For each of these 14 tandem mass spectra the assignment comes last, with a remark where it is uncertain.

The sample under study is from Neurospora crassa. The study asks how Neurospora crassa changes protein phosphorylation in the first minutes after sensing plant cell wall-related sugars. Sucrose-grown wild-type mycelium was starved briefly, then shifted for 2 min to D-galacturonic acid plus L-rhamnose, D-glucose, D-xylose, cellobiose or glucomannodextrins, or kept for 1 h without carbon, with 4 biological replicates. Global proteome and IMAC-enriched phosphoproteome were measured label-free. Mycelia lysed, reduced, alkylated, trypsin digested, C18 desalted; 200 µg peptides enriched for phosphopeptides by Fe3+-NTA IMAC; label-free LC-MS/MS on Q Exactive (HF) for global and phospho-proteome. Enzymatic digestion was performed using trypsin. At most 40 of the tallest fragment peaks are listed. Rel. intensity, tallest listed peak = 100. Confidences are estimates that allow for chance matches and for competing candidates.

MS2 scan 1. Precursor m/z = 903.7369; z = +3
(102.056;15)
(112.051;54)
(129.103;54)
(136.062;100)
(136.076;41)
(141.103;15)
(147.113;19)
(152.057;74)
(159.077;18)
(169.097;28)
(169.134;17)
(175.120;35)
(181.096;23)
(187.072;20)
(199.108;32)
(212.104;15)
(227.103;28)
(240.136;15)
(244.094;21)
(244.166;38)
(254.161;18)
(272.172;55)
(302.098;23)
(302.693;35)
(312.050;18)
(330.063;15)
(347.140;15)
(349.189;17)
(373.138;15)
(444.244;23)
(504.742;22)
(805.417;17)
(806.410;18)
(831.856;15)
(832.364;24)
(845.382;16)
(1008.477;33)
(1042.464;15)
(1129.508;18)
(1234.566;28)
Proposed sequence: unassigned

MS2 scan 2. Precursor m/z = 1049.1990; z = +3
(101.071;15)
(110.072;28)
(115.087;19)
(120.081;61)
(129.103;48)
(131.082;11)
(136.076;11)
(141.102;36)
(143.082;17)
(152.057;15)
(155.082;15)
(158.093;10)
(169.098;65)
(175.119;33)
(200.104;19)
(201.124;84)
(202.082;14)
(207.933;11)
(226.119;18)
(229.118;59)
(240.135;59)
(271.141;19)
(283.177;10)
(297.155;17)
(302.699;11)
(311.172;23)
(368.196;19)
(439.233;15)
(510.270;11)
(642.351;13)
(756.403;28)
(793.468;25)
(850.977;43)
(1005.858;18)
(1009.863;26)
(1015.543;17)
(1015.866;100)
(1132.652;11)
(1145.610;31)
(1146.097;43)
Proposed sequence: KSS(+79.97)RVTDFPTEDDRPSLPVTPAPIQGPR as its M+2 isotope [very low, 30%] or KS(+79.97)SRVTDFPTEDDRPSLPVTPAPIQGPR as its M+2 isotope [very low, 20%] or KSSRVT(+79.97)DFPTEDDRPSLPVTPAPIQGPR as its M+2 isotope [very low, 10%] or another sequence or form [low, 40%]
Localization is not certain.
Peaks accounted for (top candidate):
ion	m/z
immonium Q	101.071
immonium F	120.081
b(3)-H3PO4^2	143.082
y(1)-NH3	158.093
y(1)	175.119
b(7)-H3PO4	756.403
y(15)^2	793.468
y(16)^2	850.977
prec-H3PO4^3	1015.866
y(11)	1132.652
y(21)^2	1145.610

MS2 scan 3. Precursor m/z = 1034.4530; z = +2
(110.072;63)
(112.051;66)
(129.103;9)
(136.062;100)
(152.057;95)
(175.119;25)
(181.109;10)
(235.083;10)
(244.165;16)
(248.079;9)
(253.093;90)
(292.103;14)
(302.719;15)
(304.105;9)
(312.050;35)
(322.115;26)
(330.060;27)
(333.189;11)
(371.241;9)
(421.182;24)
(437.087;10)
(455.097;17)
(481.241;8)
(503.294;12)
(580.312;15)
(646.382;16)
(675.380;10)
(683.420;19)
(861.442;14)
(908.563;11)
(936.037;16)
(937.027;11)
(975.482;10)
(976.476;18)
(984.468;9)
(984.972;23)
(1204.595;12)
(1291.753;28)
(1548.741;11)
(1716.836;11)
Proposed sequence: HDSVGS(+79.97)AQTQNGETAGLSAR as its M+2 isotope [low, 45%] or HDS(+79.97)VGSAQTQNGETAGLSAR as its M+2 isotope [low, 45%]
Localization is not certain.
Peaks accounted for (top candidate):
ion	m/z
immonium H	110.072
y(1)	175.119
b(2)-H2O	235.083
b(2)	253.093
b(3)-H2O	322.115
y(3)	333.189
b(4)-H2O	421.182
y(5)	503.294
y(7)	675.380
y(9)	861.442
y(10)	975.482
prec-H3PO4^2	984.468
prec-H3PO4^2 isotope	984.972
y(12)	1204.595

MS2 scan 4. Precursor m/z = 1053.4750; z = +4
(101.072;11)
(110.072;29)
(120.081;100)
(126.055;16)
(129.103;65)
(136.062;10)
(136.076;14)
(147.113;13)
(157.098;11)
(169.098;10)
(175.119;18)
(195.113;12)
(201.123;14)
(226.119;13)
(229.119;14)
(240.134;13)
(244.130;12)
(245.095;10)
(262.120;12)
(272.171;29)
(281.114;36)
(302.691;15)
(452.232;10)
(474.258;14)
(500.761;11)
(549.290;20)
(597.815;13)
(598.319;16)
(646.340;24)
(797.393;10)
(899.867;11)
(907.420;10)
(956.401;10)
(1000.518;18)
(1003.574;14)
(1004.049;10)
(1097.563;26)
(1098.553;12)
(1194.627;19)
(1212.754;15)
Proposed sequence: QSVHQDAFDVHS(+79.97)PTGEIPM(+15.99)QNFQN(+0.98)GGPPPPPVASSWEK as its M+1 isotope [very low, 25%] or QSVHQDAFDVHS(+79.97)PTGEIPM(+15.99)QNFQNGGPPPPPVASSWEK as its M+2 isotope [very low, 20%] or another sequence or form [low, 55%]
The extra dalton could be deamidation or an isotope peak.
Peaks accounted for (top candidate):
ion	m/z
a(1)	101.072
immonium H	110.072
immonium F	120.081
y(1)-H2O	129.103
y(1)	147.113
PP internal	195.113
PM(+15.99) internal	245.095
NF internal	262.120
b(4)	452.232
y(9)^2	500.761
y(10)^2	549.290
y(11)^2	597.815
y(11)^2 isotope	598.319
y(12)^2	646.340
b(16)-NH3^2	899.867
b(17)-NH3^2	956.401
y(9)	1000.518
y(10)	1097.563
y(11)	1194.627

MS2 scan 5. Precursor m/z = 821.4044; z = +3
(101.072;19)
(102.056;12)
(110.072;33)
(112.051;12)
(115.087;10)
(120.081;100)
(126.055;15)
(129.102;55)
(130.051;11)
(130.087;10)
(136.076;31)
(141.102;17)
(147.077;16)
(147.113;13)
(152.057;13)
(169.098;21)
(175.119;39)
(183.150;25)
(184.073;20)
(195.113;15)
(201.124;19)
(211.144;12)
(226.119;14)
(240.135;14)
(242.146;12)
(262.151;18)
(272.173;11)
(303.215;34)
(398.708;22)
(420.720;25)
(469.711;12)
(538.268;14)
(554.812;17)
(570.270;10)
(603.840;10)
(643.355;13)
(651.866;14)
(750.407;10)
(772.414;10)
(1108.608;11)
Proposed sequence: S(+79.97)YHSIYSQIPPPPLASPQDKR as its M+1 isotope [low, 45%] or SYHS(+79.97)IYSQIPPPPLASPQDKR as its M+1 isotope [very low, 25%] or SYHSIY(+79.97)SQIPPPPLASPQDKR as its M+1 isotope [very low, 10%] or SYHSIYS(+79.97)QIPPPPLASPQDKR as its M+1 isotope [very low, 5%] or another sequence or form [very low, 15%]
Localization is not certain.
Peaks accounted for (top candidate):
ion	m/z
immonium Q	101.072
immonium H	110.072
immonium Y	136.076
y(1)	175.119
y(2)	303.215
y(10)^2	554.812
b(5)-H3PO4	570.270
y(5)	643.355
y(12)^2	651.866
y(10)	1108.608

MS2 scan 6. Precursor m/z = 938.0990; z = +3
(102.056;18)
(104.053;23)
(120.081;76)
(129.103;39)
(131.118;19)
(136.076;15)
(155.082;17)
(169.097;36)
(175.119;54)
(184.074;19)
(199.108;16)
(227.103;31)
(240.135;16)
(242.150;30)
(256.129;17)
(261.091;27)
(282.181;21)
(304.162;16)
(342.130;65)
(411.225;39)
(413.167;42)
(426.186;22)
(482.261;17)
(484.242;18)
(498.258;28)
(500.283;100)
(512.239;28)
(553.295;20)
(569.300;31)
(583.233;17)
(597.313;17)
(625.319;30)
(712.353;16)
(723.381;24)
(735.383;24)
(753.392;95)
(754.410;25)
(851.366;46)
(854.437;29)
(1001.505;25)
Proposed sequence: STPEDAVLSPALEAAMEFTPSS(+79.97)PVER as its M+1 isotope [high, 85%] or STPEDAVLSPALEAAMEFTPS(+79.97)SPVER as its M+1 isotope [very low, 5%]
Localization is not certain.
Cleavages seen: 4 of 25
Peaks accounted for (top candidate):
ion	m/z
immonium E	102.056
immonium M	104.053
immonium F	120.081
PA internal	169.097
y(1)	175.119
TP internal	199.108
PE internal	227.103
SPA internal	256.129
ME internal	261.091
PAL internal	282.181
y(2)	304.162
PED internal	342.130
PALE internal	411.225
PEDA internal	413.167
y(7)^2	426.186
PALEA internal	482.261
y(4)	500.283
PEDAV internal	512.239
PALEAA internal	553.295
y(5)-H3PO4	569.300
b(6)-H2O	583.233
PEDAVL internal	625.319
y(7)-H3PO4	753.392
y(7)	851.366
y(8)-H3PO4	854.437
y(9)-H3PO4	1001.505

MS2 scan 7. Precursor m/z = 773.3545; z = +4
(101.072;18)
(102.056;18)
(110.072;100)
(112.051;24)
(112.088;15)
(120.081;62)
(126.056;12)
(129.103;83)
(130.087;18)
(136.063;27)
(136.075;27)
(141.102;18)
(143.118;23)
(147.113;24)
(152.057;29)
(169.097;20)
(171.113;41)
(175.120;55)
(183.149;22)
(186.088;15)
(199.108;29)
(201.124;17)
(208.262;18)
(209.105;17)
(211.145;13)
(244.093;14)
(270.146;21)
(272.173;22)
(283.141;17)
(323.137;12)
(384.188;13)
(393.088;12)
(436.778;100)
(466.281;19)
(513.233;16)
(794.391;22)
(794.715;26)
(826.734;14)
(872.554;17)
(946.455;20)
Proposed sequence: TPANEPPPSHAPEHNS(+79.97)DQDDPLALFRR as its M+2 isotope [moderate, 70%] or TPANEPPPS(+79.97)HAPEHNSDQDDPLALFRR as its M+2 isotope [very low, 20%]
Localization is not certain.
Peaks accounted for (top candidate):
ion	m/z
immonium Q	101.072
immonium E	102.056
immonium H	110.072
immonium R-NH3	112.088
immonium F	120.081
PA-CO internal	141.102
PA internal	169.097
a(2)	171.113
y(1)	175.120
PL-CO internal	183.149
AN internal	186.088
b(2)	199.108
HA internal	209.105
PL internal	211.145
NE internal	244.093
b(3)	270.146
PAN internal	283.141
b(4)	384.188
y(7)^2	436.778
b(5)	513.233
y(7)	872.554
y(16)-H3PO4^2	946.455

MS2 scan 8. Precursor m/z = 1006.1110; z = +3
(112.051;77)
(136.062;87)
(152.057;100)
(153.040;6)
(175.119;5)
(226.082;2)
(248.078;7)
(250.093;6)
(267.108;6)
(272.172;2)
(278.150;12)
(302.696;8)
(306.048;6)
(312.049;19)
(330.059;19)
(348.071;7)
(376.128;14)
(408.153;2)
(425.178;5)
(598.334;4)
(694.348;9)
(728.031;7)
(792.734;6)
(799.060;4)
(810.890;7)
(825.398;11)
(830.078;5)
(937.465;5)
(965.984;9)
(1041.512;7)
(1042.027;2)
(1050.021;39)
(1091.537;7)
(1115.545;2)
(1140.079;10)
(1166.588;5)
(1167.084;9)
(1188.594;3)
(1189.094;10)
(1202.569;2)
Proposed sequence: GTSS(+79.97)QPPT(+79.97)PAGPRPPSHSNTSSQPTQPR as its M+2 isotope [low, 40%] or GTS(+79.97)SQPPT(+79.97)PAGPRPPSHSNTSSQPTQPR as its M+2 isotope [very low, 25%] or GT(+79.97)SSQPPT(+79.97)PAGPRPPSHSNTSSQPTQPR as its M+2 isotope [very low, 20%]
Localization is not certain.
Peaks accounted for (top candidate):
ion	m/z
y(1)	175.119
y(2)	272.172
y(5)	598.334
y(15)^2	810.890
y(17)^2	937.465
y(18)^2	965.984
y(20)-NH3^2	1041.512
y(20)^2	1050.021
y(21)-H3PO4^2	1091.537
y(10)	1115.545
y(22)-H3PO4^2	1140.079
y(23)-H3PO4^2	1188.594
y(23)-H3PO4^2 isotope	1189.094
y(11)	1202.569

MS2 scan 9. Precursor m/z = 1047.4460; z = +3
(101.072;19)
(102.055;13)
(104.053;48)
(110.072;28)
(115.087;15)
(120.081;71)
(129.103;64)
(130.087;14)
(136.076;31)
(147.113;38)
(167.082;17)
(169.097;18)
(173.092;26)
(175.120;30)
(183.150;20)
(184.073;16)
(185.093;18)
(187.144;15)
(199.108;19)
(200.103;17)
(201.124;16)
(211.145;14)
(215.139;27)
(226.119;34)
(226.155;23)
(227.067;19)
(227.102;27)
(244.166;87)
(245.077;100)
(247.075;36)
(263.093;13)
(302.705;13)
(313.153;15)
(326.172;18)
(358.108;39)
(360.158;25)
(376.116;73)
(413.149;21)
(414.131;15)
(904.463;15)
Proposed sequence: EDMMMTGTSPYLTHQS(+79.97)PSFHSSSYIPK as its M+1 isotope [very low, 10%] or EDMMMTGTSPYLTHQSPSFHS(+79.97)SSYIPK as its M+1 isotope [very low, 10%] or EDMMMTGTSPYLTHQSPSFHSS(+79.97)SYIPK as its M+1 isotope [very low, 10%] or EDMMMTGTSPYLTHQSPSFHSSS(+79.97)YIPK as its M+1 isotope [very low, 10%] or another sequence or form [low, 60%]
Localization is not certain.
Peaks accounted for (top candidate):
ion	m/z
immonium Q	101.072
a(1)	102.055
immonium M	104.053
immonium H	110.072
immonium F	120.081
y(1)-H2O	129.103
y(1)-NH3	130.087
immonium Y	136.076
y(1)	147.113
SP-H2O internal	167.082
IP-CO internal	183.150
SP internal	185.093
LT-CO internal	187.144
IP internal	211.145
LT internal	215.139
y(2)-H2O	226.155
b(2)-H2O	227.067
y(2)	244.166
b(2)	245.077
DM internal	247.075
b(3)-H2O	358.108
b(3)	376.116

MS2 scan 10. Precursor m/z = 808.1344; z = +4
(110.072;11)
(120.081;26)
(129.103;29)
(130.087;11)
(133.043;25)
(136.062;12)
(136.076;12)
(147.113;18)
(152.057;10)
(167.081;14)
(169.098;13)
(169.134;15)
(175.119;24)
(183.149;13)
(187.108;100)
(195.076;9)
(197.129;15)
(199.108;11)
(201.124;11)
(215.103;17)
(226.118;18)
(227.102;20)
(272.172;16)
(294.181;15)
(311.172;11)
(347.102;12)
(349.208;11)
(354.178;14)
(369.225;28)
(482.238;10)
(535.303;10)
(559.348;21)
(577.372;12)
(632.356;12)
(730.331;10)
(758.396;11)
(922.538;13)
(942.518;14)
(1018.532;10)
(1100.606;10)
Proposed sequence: SDPEPQQQSPPLPS(+79.97)PPVLAAAPVNPPS(+79.97)PPR as its M+2 isotope [very low, 35%] or SDPEPQQQS(+79.97)PPLPSPPVLAAAPVNPPS(+79.97)PPR as its M+2 isotope [very low, 20%] or another sequence or form [low, 45%]
Localization is not certain.
Peaks accounted for (top candidate):
ion	m/z
y(1)	175.119
y(2)	272.172
y(3)	369.225
y(5)-H3PO4	535.303
y(6)-H3PO4	632.356
y(6)	730.331
y(9)-H3PO4	942.518
y(20)-H3PO4^2	1018.532

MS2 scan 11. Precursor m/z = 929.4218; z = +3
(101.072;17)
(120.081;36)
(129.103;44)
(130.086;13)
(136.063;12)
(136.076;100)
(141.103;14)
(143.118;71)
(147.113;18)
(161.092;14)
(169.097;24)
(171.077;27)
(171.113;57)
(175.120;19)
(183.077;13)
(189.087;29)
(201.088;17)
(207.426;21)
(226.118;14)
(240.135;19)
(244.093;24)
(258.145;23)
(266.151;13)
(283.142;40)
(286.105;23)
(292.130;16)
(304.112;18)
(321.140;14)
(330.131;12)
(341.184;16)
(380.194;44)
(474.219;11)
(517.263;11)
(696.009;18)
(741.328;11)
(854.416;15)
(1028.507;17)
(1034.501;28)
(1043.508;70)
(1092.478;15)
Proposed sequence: AVSTDQPPANPMFATSNSSRPTT(+79.97)AEK as its M+1 isotope [very low, 15%] or AVSTDQPPANPMFATSNSS(+79.97)RPTTAEK as its M+1 isotope [very low, 10%] or AVSTDQPPANPMFATSNSSRPT(+79.97)TAEK as its M+1 isotope [very low, 10%] or AVSTDQPPANPMFATS(+79.97)NSSRPTTAEK as its M+1 isotope [very low, 10%] or another sequence or form [low, 55%]
Localization is not certain.
Peaks accounted for (top candidate):
ion	m/z
immonium Q	101.072
immonium F	120.081
y(1)-H2O	129.103
y(1)-NH3	130.086
a(2)	143.118
y(1)	147.113
b(2)	171.113
b(3)-H2O	240.135
b(3)	258.145
PPA internal	266.151
PAN internal	283.142
STD-H2O internal	286.105
STD internal	304.112
b(4)-H2O	341.184
PPAN internal	380.194
b(5)	474.219
y(20)-H3PO4^2	1043.508

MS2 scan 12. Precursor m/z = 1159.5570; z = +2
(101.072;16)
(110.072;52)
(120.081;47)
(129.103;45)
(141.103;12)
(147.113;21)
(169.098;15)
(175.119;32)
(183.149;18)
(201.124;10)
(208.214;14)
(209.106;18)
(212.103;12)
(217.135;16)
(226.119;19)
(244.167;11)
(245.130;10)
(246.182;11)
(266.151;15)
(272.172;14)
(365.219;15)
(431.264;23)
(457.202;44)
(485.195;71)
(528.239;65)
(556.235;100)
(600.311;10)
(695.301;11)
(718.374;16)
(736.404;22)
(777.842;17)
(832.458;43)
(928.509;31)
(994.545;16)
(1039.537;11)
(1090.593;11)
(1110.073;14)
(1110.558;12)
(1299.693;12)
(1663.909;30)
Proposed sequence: MS(+79.97)FHAPPAVGSVQPLSAEGQVK as its M+1 isotope [high, 90%]
Cleavages seen: 7 of 21
Peaks accounted for:
ion	m/z
immonium Q	101.072
immonium H	110.072
immonium F	120.081
y(1)-H2O	129.103
AP-CO internal	141.103
y(1)	147.113
AP internal	169.098
LS internal	201.124
QP internal	226.119
y(2)	246.182
APP internal	266.151
PPAV internal	365.219
y(4)	431.264
b(4)-H3PO4	485.195
b(5)-H3PO4	556.235
b(13)^2	695.301
y(7)	718.374
y(17)^2	832.458
y(9)	928.509
y(10)-NH3	1039.537
prec-H3PO4^2	1110.073
y(13)	1299.693
y(17)	1663.909

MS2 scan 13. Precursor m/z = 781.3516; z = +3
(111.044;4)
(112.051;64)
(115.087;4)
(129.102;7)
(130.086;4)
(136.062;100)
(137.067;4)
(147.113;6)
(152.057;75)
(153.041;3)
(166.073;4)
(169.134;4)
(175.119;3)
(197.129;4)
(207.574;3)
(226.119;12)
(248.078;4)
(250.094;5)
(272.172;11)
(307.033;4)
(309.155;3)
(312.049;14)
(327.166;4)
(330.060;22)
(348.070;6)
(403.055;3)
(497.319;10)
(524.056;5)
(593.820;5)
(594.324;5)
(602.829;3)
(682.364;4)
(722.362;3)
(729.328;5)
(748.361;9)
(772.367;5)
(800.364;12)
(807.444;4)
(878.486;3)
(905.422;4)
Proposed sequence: NRNESQAPVESSDS(+79.97)RPTTSAK as its M+1 isotope [very low, 15%] or NRNESQAPVESS(+79.97)DSRPTTSAK as its M+1 isotope [very low, 10%] or NRNESQAPVESSDSRPTT(+79.97)SAK as its M+1 isotope [very low, 10%] or NRNESQAPVES(+79.97)SDSRPTTSAK as its M+1 isotope [very low, 10%] or another sequence or form [low, 55%]
Localization is not certain.
Peaks accounted for (top candidate):
ion	m/z
y(1)-H2O	129.102
y(1)-NH3	130.086
y(1)	147.113
y(14)-H3PO4^2	722.362
b(6)	729.328
prec-H3PO4^3	748.361
a(7)	772.367
b(7)	800.364
y(17)-H2O^2	905.422

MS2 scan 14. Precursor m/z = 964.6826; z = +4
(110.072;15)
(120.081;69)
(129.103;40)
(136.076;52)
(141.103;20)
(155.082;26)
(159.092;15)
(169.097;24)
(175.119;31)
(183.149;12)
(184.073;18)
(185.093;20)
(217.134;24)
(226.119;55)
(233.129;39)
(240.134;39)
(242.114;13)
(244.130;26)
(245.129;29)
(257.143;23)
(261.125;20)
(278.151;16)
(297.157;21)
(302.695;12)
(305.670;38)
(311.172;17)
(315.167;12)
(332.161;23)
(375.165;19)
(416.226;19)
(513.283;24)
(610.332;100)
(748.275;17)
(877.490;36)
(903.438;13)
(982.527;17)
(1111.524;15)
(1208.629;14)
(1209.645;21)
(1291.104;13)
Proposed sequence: GSVLAPYNEEDPYVDWDAS(+79.97)SNGGRPDFGHGIAPQR as its M+2 isotope [very low, 30%] or GSVLAPYNEEDPYVDWDASS(+79.97)NGGRPDFGHGIAPQR as its M+2 isotope [very low, 25%] or another sequence or form [low, 45%]
Localization is not certain.
Peaks accounted for (top candidate):
ion	m/z
immonium H	110.072
immonium F	120.081
immonium Y	136.076
immonium W	159.092
y(1)	175.119
b(3)-H2O	226.119
b(3)	244.130
APQ internal	297.157
APY internal	332.161
PYN internal	375.165
PYNEED internal	748.275
y(18)-H3PO4^2	903.438
y(9)	982.527
y(21)-H3PO4^2	1111.524
y(24)-H3PO4^2	1291.104